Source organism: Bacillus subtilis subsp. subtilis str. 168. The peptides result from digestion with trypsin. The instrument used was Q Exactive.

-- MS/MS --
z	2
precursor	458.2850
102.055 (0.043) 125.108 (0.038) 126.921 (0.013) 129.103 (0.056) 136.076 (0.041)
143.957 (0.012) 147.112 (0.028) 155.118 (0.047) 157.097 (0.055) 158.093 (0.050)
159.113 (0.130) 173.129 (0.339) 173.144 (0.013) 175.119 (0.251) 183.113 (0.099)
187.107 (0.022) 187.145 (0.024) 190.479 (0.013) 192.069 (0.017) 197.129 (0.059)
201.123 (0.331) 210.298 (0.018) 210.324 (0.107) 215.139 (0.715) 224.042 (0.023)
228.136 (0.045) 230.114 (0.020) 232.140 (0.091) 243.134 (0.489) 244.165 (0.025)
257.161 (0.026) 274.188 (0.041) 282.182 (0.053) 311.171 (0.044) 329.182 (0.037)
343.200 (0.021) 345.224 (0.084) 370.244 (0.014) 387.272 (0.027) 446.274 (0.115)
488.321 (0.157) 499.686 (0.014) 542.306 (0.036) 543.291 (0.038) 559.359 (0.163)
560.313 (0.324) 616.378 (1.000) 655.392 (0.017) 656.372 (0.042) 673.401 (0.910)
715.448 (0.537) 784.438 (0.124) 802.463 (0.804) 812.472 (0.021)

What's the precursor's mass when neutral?
By the relation M = (m/z − 1.00728) × 2, M is 914.555 Da.

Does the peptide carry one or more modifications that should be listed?
No.

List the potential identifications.
LSVGATIVR (99%)

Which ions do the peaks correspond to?
129.103 -> internal VG-CO, 157.097 -> internal VG, 158.093 -> y1-NH3, 159.113 -> internal SV-CO, 173.129 -> a2, 175.119 -> y1, 183.113 -> b2-H2O, 187.107 -> internal SV, 187.145 -> internal TI-CO, 197.129 -> internal TI-H2O, 201.123 -> b2, 215.139 -> internal TI, 228.136 -> internal VGA, 230.114 -> internal GAT, 257.161 -> y2-NH3, 274.188 -> y2, 282.182 -> b3-H2O, 329.182 -> internal VGAT, 343.200 -> internal GATI, 370.244 -> y3-NH3, 387.272 -> y3, 488.321 -> y4, 559.359 -> y5, 616.378 -> y6, 715.448 -> y7

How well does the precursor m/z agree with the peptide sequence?
From the calculated m/z, 458.2847, an error of +0.6 ppm follows.

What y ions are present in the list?
y1, y2, y3, y4, y5, y6 and y7.

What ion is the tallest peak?
m/z 616.378 is labelled y6, which refers to the last 6 residues (GATIVR), charge 1+.

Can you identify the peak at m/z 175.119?
The signal at m/z 175.119 is annotated y1: the last residue (R), charge 1+.